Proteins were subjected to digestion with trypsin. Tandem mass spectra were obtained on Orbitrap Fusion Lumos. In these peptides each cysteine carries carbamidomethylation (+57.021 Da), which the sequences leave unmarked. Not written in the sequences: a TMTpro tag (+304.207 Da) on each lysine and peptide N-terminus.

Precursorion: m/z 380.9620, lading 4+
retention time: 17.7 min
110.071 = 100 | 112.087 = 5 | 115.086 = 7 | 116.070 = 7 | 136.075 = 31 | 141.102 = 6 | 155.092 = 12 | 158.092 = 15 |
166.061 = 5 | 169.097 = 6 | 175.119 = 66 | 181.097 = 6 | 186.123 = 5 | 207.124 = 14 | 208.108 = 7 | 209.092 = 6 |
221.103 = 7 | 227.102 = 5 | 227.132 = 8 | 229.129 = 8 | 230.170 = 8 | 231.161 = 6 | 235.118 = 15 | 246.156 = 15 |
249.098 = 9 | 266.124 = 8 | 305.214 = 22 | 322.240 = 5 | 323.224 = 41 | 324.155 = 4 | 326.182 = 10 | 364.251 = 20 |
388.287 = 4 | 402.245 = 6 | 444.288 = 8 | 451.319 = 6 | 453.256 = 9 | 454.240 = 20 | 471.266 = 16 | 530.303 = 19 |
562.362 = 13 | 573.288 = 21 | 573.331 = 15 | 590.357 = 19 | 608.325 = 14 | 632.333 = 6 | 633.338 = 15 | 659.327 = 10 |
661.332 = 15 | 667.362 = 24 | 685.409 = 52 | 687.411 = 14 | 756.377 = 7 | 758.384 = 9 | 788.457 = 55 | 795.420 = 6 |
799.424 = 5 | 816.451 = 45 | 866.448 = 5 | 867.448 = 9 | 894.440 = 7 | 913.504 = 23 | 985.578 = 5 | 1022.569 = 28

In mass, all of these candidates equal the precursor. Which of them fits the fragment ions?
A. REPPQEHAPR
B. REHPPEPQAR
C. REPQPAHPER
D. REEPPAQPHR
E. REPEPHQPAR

E, peptide REPEPHQPAR. The matched b and y ions number 4 for A, 5 for B, 4 for C, 6 for D and 9 for E.

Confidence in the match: 99%
Explained peaks: y_1 = 175.12 | y_2 = 246.16 | y_4 = 471.27 | y_5 = 608.33 | b_1++ = 231.16 | b_2 = 590.36 | b_3 = 687.41 | b_4 = 816.45 | b_5 = 913.50 | y_1-NH3 = 158.09 | y_2-NH3 = 229.13 | y_3-NH3 = 326.18 | y_4-H2O = 453.26 | y_4-NH3 = 454.24 | b_2-NH3 = 573.33 | b_4-NH3 = 799.42 | a_2 = 562.36 | a_4 = 788.46 | int. PA-CO = 141.10 | int. PA = 169.10 | int. PH-CO = 207.12 | int. EP-H2O = 209.09 | int. EP = 227.10 | int. PH = 235.12 | int. HQ = 266.12 | int. PEP = 324.16 | Imm-H = 110.07 | Imm-R-NH3 = 112.09 | whole tag = 305.21